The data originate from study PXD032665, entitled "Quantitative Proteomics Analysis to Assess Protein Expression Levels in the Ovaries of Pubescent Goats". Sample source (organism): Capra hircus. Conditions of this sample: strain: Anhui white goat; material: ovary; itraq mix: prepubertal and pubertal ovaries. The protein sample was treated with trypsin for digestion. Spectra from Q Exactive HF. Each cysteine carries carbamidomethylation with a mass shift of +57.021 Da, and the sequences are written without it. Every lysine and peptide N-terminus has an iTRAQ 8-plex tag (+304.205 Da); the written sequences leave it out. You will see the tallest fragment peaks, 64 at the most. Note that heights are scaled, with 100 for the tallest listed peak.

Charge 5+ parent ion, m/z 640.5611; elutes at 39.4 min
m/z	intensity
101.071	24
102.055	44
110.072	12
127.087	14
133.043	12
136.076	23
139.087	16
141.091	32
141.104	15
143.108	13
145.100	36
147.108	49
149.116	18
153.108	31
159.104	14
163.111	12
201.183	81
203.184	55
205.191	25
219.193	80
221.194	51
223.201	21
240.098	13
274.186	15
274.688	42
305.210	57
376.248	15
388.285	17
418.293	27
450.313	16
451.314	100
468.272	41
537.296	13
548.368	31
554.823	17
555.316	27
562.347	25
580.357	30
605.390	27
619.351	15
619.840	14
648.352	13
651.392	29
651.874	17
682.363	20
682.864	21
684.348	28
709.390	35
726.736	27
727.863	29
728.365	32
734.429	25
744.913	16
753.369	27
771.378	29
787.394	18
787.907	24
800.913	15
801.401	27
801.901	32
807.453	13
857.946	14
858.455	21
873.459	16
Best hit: YSESVKDAQEKLEQAEK 99%
Modified residues: only the fixed ones; Monoisotopic mass: 3197.7855 Da; Mass error: -5.1 ppm; Cleavages seen: 12 of 16; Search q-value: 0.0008; Observed mass: 3197.769 Da; Order taken from the database: S2-E3, V5-K6, Q9-E10, L12-E13
Peak annotations:
| m/z | ion |
|---|---|
| 451.314 | y1 |
| 580.357 | y2 |
| 651.392 | y3 |
| 468.272 | b1 |
| 684.348 | b3 |
| 771.378 | b4 |
| 651.874 | b6^2 |
| 709.390 | b7^2 |
| 744.913 | b8^2 |
| 873.459 | b10^2 |
| 726.736 | b11^3 |
| 807.453 | b13^3 |
| 562.347 | y2-H2O |
| 537.296 | b2-H2O |
| 753.369 | b4-H2O |
| 734.429 | internal-SVKD |
| 101.071 | immonium Q |
| 102.055 | immonium E |
| 136.076 | immonium Y |
| 305.210 | tag ion |